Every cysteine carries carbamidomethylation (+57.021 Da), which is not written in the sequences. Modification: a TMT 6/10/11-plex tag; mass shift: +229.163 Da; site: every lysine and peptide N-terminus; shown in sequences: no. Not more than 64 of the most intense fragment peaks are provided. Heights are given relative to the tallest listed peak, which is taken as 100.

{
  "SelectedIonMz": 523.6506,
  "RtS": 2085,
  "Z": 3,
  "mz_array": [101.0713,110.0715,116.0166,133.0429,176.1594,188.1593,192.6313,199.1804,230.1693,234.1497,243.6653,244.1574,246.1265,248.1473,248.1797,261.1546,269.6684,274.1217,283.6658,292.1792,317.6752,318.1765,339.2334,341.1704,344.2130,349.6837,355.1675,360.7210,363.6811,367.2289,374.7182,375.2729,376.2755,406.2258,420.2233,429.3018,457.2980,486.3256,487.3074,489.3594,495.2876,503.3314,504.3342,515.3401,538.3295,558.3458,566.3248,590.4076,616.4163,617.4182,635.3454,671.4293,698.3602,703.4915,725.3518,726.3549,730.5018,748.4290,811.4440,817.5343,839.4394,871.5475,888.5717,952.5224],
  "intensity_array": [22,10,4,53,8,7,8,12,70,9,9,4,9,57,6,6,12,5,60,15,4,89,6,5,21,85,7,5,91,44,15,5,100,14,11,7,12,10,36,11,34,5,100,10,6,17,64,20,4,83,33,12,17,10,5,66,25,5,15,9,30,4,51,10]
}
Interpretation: HQACLLLQK [0.99]
Mods: only the fixed ones
Formula: C64[13C]8H123N17[15N]2O17S
Theoretical neutral mass: 1567.9274 Da
Matched intensity: 65%
Bonds covered: 8 of 8
Neutral mass: 1567.930 Da
Order not shown by the fragments: none
Fragment assignments: y2 at 504.3342 | y1 at 376.2755 | b4++ at 363.6811 | y3 at 617.4182 | intact tag at 230.1693 | b4 at 726.3549 | b3 at 566.3248 | b3++ at 283.6658 | b2++ at 248.1473 | C(cam) immonium at 133.0429 | b1 at 367.2289 | y2-NH3 at 487.3074 | b2 at 495.2876 | b5 at 839.4394 | y4 at 730.5018 | Q immonium at 101.0713 | a4 at 698.3602 | a5 at 811.4440 | b5++ at 420.2233 | y2-H2O at 486.3256 | b6 at 952.5224 | H immonium at 110.0715 | CL-CO internal at 246.1265 | b4-NH3++ at 355.1675 | a1 at 339.2334 | a3 at 538.3295 | CL internal at 274.1217 | y2-NH3++ at 244.1574

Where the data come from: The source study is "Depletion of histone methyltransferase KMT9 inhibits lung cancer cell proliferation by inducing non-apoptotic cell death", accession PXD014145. The sample comes from Homo sapiens. Sample details: strain: A549; material: cells; time: 3 days after transfection; medium: DMEM with 10% fetal calf serum; mixed conditions: siControl and siKMT9alpha knock-down, 4 replicates each. Enzymatic digestion was performed using trypsin. The spectra come from Q Exactive, and fragmentation was by HCD.